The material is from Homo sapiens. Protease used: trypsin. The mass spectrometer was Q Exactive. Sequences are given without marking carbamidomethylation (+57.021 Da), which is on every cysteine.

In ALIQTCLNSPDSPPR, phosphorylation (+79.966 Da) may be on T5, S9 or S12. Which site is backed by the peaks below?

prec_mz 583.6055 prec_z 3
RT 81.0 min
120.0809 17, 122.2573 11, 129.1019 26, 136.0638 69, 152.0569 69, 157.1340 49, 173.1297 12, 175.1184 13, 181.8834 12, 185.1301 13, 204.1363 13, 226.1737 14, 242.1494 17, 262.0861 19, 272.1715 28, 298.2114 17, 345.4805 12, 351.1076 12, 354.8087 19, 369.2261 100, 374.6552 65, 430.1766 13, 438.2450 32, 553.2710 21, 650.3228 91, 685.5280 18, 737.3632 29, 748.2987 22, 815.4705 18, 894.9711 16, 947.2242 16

Site: S12. Peptide: ALIQTCLNSPDS(ph)PPR. The ions y6++ at 374.6552 and y6 at 748.2987 fit S12 and not S9. The ion evidence from y6++ at 374.6552 and y6 at 748.2987 matches a modified S12 and not a modification on T5.

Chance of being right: 0.99
Explained peaks: 157.1340: a2 | 175.1184: y1 | 185.1301: b2 | 242.1494: internal IQ | 262.0861: internal TC | 272.1715: y2 | 298.2114: b3 | 369.2261: y3 | 374.6552: y6++ | 438.2450: y4-H3PO4 | 553.2710: y5-H3PO4 | 650.3228: y6-H3PO4 | 737.3632: y7-H3PO4 | 748.2987: y6